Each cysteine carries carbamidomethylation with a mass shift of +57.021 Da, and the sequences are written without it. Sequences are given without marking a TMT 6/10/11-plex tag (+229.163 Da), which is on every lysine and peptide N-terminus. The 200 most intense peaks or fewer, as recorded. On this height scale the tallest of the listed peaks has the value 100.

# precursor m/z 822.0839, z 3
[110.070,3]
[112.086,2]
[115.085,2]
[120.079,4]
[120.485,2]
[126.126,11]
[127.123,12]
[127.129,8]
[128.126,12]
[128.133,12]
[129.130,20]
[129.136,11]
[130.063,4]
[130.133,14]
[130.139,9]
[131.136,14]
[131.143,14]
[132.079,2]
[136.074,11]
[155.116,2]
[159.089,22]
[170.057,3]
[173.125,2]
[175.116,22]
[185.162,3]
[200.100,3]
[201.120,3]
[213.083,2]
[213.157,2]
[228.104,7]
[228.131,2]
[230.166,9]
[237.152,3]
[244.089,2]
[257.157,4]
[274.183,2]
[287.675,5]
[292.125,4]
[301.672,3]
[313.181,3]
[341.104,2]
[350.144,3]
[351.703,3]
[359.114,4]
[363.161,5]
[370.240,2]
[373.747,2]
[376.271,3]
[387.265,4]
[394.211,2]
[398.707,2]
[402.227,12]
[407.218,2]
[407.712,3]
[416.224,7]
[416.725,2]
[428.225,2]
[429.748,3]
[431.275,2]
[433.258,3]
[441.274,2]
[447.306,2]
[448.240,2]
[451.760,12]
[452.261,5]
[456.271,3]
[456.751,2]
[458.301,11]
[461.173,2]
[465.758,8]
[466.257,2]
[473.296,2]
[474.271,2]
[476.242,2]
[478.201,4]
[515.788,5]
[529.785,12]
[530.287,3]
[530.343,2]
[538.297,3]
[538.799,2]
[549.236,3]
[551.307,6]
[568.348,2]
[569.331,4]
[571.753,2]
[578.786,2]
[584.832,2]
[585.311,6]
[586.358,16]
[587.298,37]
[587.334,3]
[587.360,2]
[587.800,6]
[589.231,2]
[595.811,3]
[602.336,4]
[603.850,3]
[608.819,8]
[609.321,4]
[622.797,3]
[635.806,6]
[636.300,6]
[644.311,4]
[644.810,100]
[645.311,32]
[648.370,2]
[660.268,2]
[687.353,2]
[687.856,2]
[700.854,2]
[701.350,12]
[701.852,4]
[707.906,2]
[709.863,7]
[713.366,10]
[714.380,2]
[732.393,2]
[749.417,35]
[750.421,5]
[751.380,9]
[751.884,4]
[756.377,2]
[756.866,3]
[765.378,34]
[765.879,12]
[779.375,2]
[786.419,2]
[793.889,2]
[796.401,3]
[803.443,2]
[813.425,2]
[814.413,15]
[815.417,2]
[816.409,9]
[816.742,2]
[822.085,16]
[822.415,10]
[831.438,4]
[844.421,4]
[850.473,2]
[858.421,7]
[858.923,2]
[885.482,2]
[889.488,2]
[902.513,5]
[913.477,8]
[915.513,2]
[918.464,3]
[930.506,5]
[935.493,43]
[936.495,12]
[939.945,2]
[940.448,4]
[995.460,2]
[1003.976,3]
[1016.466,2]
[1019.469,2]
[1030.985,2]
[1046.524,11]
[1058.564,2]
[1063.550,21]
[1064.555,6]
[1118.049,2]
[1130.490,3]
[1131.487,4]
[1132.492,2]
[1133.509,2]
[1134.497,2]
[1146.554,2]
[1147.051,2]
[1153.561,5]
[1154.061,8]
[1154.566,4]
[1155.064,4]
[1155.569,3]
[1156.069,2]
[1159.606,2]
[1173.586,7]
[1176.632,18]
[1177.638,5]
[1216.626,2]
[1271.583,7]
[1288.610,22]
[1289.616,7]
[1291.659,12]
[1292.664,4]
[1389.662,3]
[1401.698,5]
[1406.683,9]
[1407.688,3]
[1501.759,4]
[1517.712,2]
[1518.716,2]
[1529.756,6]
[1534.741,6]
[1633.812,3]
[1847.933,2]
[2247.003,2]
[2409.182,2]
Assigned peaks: 112.086 is imm. R-NH3, 126.126 is reporter ion, 127.123 is reporter ion, 127.129 is reporter ion, 128.126 is reporter ion, 128.133 is reporter ion, 129.130 is reporter ion, 129.136 is reporter ion, 130.133 is reporter ion, 130.139 is reporter ion, 131.136 is reporter ion, 131.143 is reporter ion, 136.074 is imm. Y, 159.089 is imm. W, 173.125 is internal TV-CO, 175.116 is y1, 185.162 is internal LV-CO, 200.100 is internal QA, 201.120 is internal TV, 213.157 is internal LV, 228.131 is internal VQ, 230.166 is cleaved tag, 237.152 is b2++, 244.089 is internal QD, 257.157 is y2-NH3, 274.183 is y2, 292.125 is internal YQ, 301.672 is b3++, 313.181 is internal QAL, 350.144 is internal WY, 359.114 is internal QDD, 363.161 is internal YQA, 370.240 is y3-NH3, 387.265 is y3, 407.218 is b5-H2O++, 407.712 is b5-NH3++, 416.224 is b5++, 416.725 is b5++ isotope, 428.225 is internal LQW, 441.274 is y4-NH3, 456.271 is b2-NH3, 456.751 is b6-H2O++, 458.301 is y4, 465.758 is b6++, 466.257 is b6++ isotope, 473.296 is b2, 476.242 is internal YQAL, 478.201 is internal QWY, 529.785 is b7++, 530.287 is b7++ isotope, 549.236 is internal WYQA, 569.331 is y5-NH3, 578.786 is b8-NH3++, 585.311 is b3-NH3, 586.358 is y5, 587.298 is b8++, 587.360 is y5 isotope, 587.800 is b8++ isotope, 602.336 is b3, 635.806 is b9-H2O++, 644.810 is b9++, 645.311 is b9++ isotope, 701.350 is b10++, 701.852 is b10++ isotope, 713.366 is b4-NH3, 732.393 is y6-NH3, 749.417 is y6, 750.421 is y6 isotope, 756.377 is b11-H2O++, 756.866 is b11-NH3++, 765.378 is b11++, 765.879 is b11++ isotope, 803.443 is a5, 813.425 is b5-H2O, 814.413 is b5-NH3, 815.417 is b5-NH3 isotope, 816.409 is parent-NH3+++, 816.742 is parent-NH3+++ isotope, 822.085 is parent+++, 822.415 is parent+++ isotope, 831.438 is b5, 858.421 is b12++, 858.923 is b12++ isotope, 902.513 is a6, 913.477 is b6-NH3, 918.464 is y7-NH3, 930.506 is b6, 935.493 is y7, 936.495 is y7 isotope, 939.945 is b13++, 940.448 is b13++ isotope, 995.460 is b14-NH3++, 1003.976 is b14++, 1030.985 is b15-NH3++, 1046.524 is y8-NH3, 1058.564 is b7, 1063.550 is y8, 1064.555 is y8 isotope, 1159.606 is y9-NH3, 1173.586 is b8, 1176.632 is y9, 1177.638 is y9 isotope, 1271.583 is b9-NH3, 1288.610 is b9, 1289.616 is b9 isotope, 1291.659 is y10, 1292.664 is y10 isotope, 1389.662 is y11-NH3, 1401.698 is b10, 1406.683 is y11, 1407.688 is y11 isotope, 1501.759 is a11, 1517.712 is y12-NH3, 1518.716 is y12-NH3 isotope, 1529.756 is b11, 1534.741 is y12, 1633.812 is y13
Best hit: SREQTVQDDLQWYQALVR 0.99
Mods: only the fixed ones
Molecular formula: C105[13C]4H171N30[15N]O34
Monoisotopic mass: 2463.2709 Da
Matched intensity: 79%
Cleavages seen: 15 of 17
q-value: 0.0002
Residues whose order the peaks leave open: S1-R2, Q4-T5

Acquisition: Organism of origin: Mus musculus. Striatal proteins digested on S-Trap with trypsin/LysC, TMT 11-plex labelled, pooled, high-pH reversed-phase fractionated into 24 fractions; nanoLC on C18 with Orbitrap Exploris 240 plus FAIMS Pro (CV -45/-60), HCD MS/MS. The sample: run type: fraction series; material: striatum; mixed conditions: vehicle + L-dopa and sitagliptin + L-dopa; fraction: fraction 11. The enzyme used for digestion was trypsin. MS2 spectra: HCD, acquired on Orbitrap Exploris 240.